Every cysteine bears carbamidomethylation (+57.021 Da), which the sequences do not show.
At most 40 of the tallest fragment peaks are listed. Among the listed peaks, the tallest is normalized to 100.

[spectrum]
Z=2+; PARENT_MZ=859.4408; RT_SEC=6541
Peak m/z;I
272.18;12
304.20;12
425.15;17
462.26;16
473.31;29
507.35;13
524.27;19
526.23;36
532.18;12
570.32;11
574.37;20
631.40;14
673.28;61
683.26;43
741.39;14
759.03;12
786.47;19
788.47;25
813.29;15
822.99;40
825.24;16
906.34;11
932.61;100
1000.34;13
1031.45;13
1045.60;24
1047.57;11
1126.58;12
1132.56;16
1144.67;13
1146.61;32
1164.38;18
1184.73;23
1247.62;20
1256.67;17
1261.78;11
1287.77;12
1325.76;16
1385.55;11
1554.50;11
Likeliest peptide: IEEVSDISGDVTVAQR
How sure: 90%
Next best: none in contention
Elemental formula: C71H120N20O29; Intensity explained: 38%; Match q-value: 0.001
Interpreted peaks:
y9	932.61
b6	673.28
y4	473.31
y7	788.47
y10	1045.60
y12	1247.62
y5	574.37
b7	786.47
b11	1144.67
b11-H2O	1126.58

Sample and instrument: This one is from Leishmania donovani. Proteins were subjected to digestion with trypsin. The peptides were measured on LTQ Orbitrap Velos. MS2 resolution: low (0.5 m/z tolerance).